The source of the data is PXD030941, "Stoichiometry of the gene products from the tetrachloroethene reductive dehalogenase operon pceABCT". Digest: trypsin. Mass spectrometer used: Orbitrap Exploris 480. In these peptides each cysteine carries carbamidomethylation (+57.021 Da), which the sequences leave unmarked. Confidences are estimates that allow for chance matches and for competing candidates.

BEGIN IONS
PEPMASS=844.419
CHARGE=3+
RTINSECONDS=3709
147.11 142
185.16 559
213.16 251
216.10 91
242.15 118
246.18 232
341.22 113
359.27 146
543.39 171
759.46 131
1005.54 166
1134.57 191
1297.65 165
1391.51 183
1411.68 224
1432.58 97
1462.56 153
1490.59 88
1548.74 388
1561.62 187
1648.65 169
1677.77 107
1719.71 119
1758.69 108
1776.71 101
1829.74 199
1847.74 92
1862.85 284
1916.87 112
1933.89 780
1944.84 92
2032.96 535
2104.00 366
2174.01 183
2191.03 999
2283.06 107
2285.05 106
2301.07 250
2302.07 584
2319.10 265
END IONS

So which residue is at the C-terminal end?
Lysine, K.

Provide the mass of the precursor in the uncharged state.
The value is 2530.235 Da, the product of (m/z − 1.00728) and 3.

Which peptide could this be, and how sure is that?
1. VLQSAVANAEHNYEMDTDALIVK: near certain

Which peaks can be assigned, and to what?
147.11	y1
246.18	y2
359.27	y3
543.39	y5
759.46	y7
1005.54	y9
1134.57	y10
1411.68	y12
1548.74	y13
1677.77	y14
1862.85	y16
1933.89	y17
2032.96	y18
2104.00	y19
2191.03	y20
2319.10	y21
213.16	b2
341.22	b3
1916.87	y17-NH3
2174.01	y20-NH3
2301.07	y21-H2O
2302.07	y21-NH3
185.16	a2
216.10	int. QS
242.15	int. LQ

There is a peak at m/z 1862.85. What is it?
The peak at m/z 1862.85 comes from y16, that is, the last 16 residues (NAEHNYEMDTDALIVK), charge 1+.

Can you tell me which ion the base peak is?
The signal at m/z 2191.03 corresponds to y20, namely the last 20 residues (SAVANAEHNYEMDTDALIVK), charge 1+.

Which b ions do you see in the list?
b2 and b3.